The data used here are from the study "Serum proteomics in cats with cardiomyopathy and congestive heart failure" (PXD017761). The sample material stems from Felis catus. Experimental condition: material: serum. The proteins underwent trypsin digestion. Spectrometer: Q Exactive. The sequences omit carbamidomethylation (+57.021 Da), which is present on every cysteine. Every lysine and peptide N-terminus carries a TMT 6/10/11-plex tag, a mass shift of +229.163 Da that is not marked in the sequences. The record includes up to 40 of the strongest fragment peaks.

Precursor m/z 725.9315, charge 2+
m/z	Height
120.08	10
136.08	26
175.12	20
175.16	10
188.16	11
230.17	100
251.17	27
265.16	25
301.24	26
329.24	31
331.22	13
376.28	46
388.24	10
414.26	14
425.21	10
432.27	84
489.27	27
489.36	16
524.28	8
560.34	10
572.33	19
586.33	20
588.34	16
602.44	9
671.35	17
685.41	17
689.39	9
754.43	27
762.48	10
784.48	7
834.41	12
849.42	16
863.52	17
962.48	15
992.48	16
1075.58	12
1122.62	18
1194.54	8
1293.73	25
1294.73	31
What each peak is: -
Possible identities: unidentified
Neutral mass: 1449.848 Da